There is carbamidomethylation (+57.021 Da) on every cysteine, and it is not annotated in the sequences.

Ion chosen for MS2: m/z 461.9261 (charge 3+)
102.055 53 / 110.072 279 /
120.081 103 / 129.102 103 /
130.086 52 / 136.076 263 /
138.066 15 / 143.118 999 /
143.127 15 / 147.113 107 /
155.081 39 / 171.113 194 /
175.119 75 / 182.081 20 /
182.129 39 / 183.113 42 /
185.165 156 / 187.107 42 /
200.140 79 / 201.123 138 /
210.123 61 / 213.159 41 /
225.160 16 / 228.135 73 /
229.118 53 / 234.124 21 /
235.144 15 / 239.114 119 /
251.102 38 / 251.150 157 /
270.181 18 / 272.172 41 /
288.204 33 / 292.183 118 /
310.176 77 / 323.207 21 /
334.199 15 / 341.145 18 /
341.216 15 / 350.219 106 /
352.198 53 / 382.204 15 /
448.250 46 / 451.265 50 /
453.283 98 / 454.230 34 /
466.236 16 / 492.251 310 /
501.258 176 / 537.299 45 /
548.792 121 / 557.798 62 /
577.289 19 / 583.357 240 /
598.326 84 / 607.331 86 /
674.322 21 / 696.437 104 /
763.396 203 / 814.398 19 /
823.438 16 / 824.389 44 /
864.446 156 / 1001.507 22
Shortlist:
1. GLVLHTPENLYK: almost certain, 99%
Modifications: none
Precursor error: +0.5 ppm
Intensity explained: 73%
Observed mass: 1382.756 Da
Residues the ladder does not order: G1-L2, P7-E8, N9-L10
Identified fragments:
- 147.113: y1
- 310.176: y2
- 537.299: y4
- 763.396: y6
- 382.204: y6^2
- 864.446: y7
- 1001.507: y8
- 501.258: y8^2
- 557.798: y9^2
- 607.331: y10^2
- 171.113: b2
- 270.181: b3
- 129.102: y1-18
- 130.086: y1-17
- 492.251: y8-18^2
- 548.792: y9-18^2
- 598.326: y10-18^2
- 143.118: a2
- 185.165: internal-LV-28
- 200.140: internal-NL-28
- 213.159: internal-LV
- 228.135: internal-NL
- 239.114: internal-HT
- 251.150: internal-LH
- 341.145: internal-PEN
- 350.219: internal-VLH
- 352.198: internal-LHT
- 451.265: internal-VLHT
- 454.230: internal-PENL
- 102.055: imm E
- 110.072: imm H
- 136.076: imm Y

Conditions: Sample from Nematostella vectensis. Proteolysis was carried out with trypsin. MS instrument: Q Exactive | fragmentation: HCD.